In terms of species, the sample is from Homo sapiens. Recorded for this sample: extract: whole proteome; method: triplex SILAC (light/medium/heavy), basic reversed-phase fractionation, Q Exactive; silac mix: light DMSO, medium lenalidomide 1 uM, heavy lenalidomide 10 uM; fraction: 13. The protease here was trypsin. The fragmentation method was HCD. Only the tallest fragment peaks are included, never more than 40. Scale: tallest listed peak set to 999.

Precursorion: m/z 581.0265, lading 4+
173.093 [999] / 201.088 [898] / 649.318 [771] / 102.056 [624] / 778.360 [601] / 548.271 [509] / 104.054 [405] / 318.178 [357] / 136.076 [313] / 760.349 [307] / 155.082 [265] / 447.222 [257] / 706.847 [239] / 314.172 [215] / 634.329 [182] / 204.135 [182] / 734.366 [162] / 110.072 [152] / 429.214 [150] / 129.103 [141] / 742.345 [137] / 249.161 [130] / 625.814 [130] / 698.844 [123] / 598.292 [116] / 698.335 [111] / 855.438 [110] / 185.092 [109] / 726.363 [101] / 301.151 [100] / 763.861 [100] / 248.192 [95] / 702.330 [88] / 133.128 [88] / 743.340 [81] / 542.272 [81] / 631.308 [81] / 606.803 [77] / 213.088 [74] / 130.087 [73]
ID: AELYQHLKEENGMETTENGK - 99%
Molecular formula: C97H153N27O37S; Mass error: +5.5 ppm; Protein: Integrator complex subunit 13 (INTS13, Q9NVM9)
Ion assignments: 204.135 [y2], 318.178 [y3], 447.222 [y4], 548.271 [y5], 649.318 [y6], 778.360 [y7], 201.088 [b2], 314.172 [b3], 855.438 [b7], 706.847 [b12^2+], 129.103 [y1-H2O], 130.087 [y1-NH3], 301.151 [y3-NH3], 429.214 [y4-H2O], 631.308 [y6-H2O], 760.349 [y7-H2O], 698.335 [b12-NH3^2+], 763.861 [b13-NH3^2+], 173.093 [a2], 542.272 [internal LYQH], 102.056 [imm(E)], 104.054 [imm(M)], 110.072 [imm(H)], 136.076 [imm(Y)]